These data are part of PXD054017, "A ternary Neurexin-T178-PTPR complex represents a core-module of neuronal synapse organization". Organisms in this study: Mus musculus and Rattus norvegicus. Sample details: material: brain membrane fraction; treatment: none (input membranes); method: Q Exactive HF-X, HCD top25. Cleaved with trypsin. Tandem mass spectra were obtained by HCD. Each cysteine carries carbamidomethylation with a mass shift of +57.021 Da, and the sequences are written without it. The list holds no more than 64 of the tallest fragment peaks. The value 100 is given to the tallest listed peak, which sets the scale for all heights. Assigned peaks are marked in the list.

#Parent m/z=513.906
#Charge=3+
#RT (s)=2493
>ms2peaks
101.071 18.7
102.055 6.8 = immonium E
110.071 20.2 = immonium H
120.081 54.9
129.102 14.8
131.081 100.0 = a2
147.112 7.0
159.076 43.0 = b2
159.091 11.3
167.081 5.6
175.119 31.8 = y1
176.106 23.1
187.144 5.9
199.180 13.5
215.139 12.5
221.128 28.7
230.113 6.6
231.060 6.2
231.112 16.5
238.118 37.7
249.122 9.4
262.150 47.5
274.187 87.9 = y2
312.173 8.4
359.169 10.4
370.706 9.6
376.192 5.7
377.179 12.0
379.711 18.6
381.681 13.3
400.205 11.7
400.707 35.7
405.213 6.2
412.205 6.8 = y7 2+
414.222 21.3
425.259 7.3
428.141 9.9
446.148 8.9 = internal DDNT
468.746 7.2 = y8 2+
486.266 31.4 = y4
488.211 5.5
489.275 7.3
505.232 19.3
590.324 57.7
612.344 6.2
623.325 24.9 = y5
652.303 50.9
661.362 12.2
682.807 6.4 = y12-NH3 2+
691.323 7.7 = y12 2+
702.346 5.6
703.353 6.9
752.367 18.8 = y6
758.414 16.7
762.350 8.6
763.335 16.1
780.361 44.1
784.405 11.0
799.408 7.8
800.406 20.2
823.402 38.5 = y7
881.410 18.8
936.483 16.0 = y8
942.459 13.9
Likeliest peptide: SADDNTLAEHPDVR, high, 99%
PTMs: none
Elemental formula: C62H98N20O26
Calculated mass: 1538.6961 Da
Protein's organism: Mus musculus
Precursor neutral mass: 1538.696 Da
Stretches of unproven order: S1-A2, D3-T6, P11-D12
Likely interfering peptide: FTQFQDSR (2+, m/z 514.74): b2 249.12, y2 262.15, b3 377.18, y4 505.23, b5 652.30, y6 780.36, y7 881.41